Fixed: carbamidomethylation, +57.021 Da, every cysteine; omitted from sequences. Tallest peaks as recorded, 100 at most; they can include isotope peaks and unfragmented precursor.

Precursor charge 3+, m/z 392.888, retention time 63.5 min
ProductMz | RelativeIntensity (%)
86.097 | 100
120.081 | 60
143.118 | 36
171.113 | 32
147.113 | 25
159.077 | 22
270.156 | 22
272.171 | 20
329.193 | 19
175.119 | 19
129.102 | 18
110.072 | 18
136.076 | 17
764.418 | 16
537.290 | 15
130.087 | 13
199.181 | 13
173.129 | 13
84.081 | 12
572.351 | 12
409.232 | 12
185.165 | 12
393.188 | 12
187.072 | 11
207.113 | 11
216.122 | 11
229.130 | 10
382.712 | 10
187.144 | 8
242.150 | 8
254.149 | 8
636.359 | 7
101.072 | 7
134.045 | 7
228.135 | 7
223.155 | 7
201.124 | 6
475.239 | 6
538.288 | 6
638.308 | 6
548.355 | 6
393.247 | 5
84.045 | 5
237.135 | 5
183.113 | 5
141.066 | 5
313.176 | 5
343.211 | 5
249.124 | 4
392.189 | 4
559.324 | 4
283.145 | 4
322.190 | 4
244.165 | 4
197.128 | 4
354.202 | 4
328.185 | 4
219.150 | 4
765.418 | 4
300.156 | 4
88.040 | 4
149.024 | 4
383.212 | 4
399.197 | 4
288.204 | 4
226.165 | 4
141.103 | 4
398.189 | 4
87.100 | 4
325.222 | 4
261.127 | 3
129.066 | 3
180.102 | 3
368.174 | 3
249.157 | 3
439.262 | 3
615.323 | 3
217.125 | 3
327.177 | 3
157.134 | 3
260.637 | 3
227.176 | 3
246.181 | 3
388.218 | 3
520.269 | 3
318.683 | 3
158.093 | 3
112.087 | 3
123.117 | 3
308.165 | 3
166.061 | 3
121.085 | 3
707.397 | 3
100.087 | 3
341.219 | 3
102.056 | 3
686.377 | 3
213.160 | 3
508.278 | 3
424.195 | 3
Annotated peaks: 175.119 is y1 +R, 272.171 is y2 +P, 409.232 is y3 +H, 537.290 is y4 +Q, 636.359 is y5 +V, 318.683 is y5 2+, 707.397 is y6 +A, 354.202 is y6 2+, 764.418 is y7 +G, 382.712 is y7 2+, 187.072 is b2 +DA, 300.156 is b3 +I, 158.093 is y1-NH3, 520.269 is y4-NH3, 260.637 is y4-NH3 2+, 88.040 is a1, 159.077 is a2, 228.135 is int. GAV, 242.150 is int. LGA, 341.219 is int. LGAV, 84.045 is Q-NH3 immonium, 86.097 is L/I immonium, 101.072 is Q immonium, 110.072 is H immonium, 112.087 is R-NH3 immonium, 87.100 is L/I immonium 13C, 383.212 is y7 2+ 13C, 765.418 is y7 13C
Candidate: DAILGAVQHPR
Certainty: 99%
Could also be: none
Calculated monoisotopic mass: 1175.6411 Da
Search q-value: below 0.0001
Organism: Caenorhabditis elegans
Neutral mass: 1175.642 Da

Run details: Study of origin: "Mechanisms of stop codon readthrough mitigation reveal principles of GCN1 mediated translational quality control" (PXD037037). Species in the dataset: Caenorhabditis elegans and Homo sapiens. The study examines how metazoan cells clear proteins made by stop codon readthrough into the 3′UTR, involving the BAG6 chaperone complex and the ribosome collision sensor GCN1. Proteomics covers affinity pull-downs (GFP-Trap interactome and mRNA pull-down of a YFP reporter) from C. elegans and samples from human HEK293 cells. Proteolysis: trypsin. Measured on Q Exactive HF (HCD).